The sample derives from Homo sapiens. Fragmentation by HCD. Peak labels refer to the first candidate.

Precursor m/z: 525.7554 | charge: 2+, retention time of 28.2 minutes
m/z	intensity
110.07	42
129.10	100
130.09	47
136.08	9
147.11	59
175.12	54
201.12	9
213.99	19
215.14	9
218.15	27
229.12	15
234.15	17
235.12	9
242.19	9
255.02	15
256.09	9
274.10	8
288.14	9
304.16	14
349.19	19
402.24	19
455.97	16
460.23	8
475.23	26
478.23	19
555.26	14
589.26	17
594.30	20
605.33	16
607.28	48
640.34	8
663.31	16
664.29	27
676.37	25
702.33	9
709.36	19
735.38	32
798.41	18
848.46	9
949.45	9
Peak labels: 129.10 (y1-H2O) | 130.09 (y1-NH3) | 147.11 (y1) | 201.12 (y2-NH3) | 218.15 (y2) | 288.14 (a2) | 349.19 (y3) | 460.23 (y4-H2O) | 478.23 (y4) | 555.26 (b4-H2O) | 589.26 (y5-H2O) | 607.28 (y5) | 735.38 (y6) | 848.46 (y7)
Candidate: [Acetyl]-C[Carbamidomethyl]LKEEMAK (0.99)
Theoretical neutral mass: 1049.4886 Da
Precursor error: +7.3 ppm
Share of listed intensity explained: 48%
Bonds covered: 7 of 7
Protein match: Voltage-gated potassium channel KCNC4 (KCNC4, Q03721)
Location: 24-31